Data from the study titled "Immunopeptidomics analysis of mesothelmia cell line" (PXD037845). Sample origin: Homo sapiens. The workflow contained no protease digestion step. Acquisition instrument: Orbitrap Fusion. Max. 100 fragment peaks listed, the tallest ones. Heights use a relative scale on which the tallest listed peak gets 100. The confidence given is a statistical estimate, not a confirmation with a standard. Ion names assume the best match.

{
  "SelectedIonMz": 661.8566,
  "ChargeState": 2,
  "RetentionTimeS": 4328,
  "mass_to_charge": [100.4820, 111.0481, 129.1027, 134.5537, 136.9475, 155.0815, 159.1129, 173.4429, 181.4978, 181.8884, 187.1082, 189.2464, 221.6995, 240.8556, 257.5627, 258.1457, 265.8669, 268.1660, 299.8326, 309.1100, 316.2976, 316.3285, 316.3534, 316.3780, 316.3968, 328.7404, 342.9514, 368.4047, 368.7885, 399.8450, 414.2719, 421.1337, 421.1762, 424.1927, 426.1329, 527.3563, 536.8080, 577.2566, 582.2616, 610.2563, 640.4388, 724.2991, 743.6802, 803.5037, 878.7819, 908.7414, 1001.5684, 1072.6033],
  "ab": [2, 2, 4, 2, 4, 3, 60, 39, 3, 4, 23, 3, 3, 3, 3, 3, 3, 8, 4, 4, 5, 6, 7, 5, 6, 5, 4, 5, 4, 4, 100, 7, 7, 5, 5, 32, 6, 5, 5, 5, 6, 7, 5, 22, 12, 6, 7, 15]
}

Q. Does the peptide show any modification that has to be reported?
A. Yes. Modification(s): oxidation on M5.

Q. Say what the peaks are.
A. y4 = 414.2719, y5 +L = 527.3563, y6 +L = 640.4388, y7 +Y = 803.5037, b2 +SV = 187.1082, b3 +A = 258.1457, y1-H2O = 129.1027, y9-CH4SO = 1001.5684, y10-CH4SO = 1072.6033, a2 = 159.1129, internal PG = 155.0815, internal LPG = 268.1660, internal M[+15.9949]YL = 424.1927, internal DM[+15.9949]Y = 426.1329

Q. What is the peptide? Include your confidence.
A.
- SVADM[+15.9949]YLLPGLK 99%

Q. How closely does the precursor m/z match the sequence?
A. The m/z should be 661.8549 in theory, so the error is +2.6 ppm.

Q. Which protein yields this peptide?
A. Ankyrin repeat and BTB/POZ domain-containing protein 1 (ABTB1, Q969K4), residues 354 to 365.

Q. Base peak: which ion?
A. m/z 414.2719: y4, the last 4 residues (PGLK), charge 1+.